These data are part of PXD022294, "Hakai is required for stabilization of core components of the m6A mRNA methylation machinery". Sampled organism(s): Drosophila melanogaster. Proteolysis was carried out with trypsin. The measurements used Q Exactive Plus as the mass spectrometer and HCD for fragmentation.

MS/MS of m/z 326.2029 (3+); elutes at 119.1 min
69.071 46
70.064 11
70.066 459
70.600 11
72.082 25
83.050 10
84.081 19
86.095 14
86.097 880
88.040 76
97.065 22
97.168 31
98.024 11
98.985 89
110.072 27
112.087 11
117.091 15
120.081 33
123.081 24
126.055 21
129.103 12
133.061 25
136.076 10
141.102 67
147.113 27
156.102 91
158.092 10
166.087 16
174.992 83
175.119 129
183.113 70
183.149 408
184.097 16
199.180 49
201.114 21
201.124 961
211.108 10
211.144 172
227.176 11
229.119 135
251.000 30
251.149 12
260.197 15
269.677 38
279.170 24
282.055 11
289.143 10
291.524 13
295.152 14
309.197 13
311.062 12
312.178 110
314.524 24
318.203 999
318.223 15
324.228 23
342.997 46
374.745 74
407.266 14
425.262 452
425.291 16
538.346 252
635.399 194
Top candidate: DIIPIIHR [99%]
Mods: none; Formula: C45H77N13O11; Monoisotopic mass: 975.5866 Da; Mass error: +0.3 ppm; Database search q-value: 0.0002; Organism: Drosophila melanogaster; Neutral mass: 975.587 Da
Peak labels:
- 70.066: P immonium
- 86.097: L/I immonium
- 88.040: a1
- 110.072: H immonium
- 112.087: R-NH3 immonium
- 158.092: y1-NH3
- 175.119: y1
- 183.149: int(IP-CO)
- 199.180: int(II-CO)
- 201.124: a2
- 211.108: b2-H2O
- 211.144: int(IP)
- 227.176: int(II)
- 229.119: b2
- 251.149: int(IH)
- 269.677: y4 2+
- 295.152: y2-NH3
- 312.178: y2
- 318.203: y5 2+
- 324.228: int(IIP)
- 374.745: y6 2+
- 425.262: y3
- 538.346: y4
- 635.399: y5